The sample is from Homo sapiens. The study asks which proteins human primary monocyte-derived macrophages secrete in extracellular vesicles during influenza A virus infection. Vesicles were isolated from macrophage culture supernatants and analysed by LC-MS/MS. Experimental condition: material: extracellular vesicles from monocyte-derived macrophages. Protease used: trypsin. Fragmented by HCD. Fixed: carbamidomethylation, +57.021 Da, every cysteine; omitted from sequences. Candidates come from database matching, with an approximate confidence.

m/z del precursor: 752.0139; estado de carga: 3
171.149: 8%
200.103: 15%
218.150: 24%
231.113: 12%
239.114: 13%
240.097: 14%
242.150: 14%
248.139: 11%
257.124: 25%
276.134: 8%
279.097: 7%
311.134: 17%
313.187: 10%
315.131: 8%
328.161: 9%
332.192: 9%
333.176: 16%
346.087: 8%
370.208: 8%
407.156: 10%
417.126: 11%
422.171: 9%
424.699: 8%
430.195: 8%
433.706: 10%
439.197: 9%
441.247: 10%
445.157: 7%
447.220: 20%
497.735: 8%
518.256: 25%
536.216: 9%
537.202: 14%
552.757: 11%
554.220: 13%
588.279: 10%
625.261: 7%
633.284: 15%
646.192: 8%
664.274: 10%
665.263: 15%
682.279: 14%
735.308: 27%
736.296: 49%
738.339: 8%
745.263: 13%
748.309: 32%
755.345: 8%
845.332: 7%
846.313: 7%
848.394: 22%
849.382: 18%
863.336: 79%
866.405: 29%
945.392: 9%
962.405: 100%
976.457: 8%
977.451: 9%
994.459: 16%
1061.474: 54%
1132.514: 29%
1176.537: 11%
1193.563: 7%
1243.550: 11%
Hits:
1. QFYDQALQQAVVDDDANN(deam)AK (more likely than not, 65%)
2. QFYDQALQQAVVDDDAN(deam)NAK (less likely, 30%)
The peaks do not settle the modification site.
Taxon: Homo sapiens
Measured neutral mass: 2253.020 Da
Annotation (top candidate):
962.41 → y9
863.34 → y8
1061.47 → y10
736.30 → b6-NH3
748.31 → y7
1132.51 → y11
866.41 → b7
735.31 → b6-H2O
257.12 → int(QQ)
518.26 → y5
218.15 → y2
848.39 → b7-H2O
447.22 → y4
849.38 → b7-NH3
994.46 → b8
333.18 → y3
633.28 → y6
200.10 → int(QA)
665.26 → b5-NH3
242.15 → int(LQ)
537.20 → b4-NH3
682.28 → b5
554.22 → b4
1176.54 → b10-NH3
248.14 → a2
417.13 → int(DDDA)
1243.55 → y12-NH3
664.27 → b5-H2O
441.25 → int(QALQ)
313.19 → int(QAL)
407.16 → int(YDQ)
328.16 → int(QQA)
422.17 → b3-NH3
536.22 → b4-H2O
439.20 → b3
315.13 → int(DQA)
346.09 → int(DDD)
276.13 → b2
976.46 → b8-H2O
370.21 → int(LQQ)
430.20 → y4-NH3
445.16 → int(VDDD)
845.33 → y8-H2O
1193.56 → b10
846.31 → y8-NH3
279.10 → int(YD)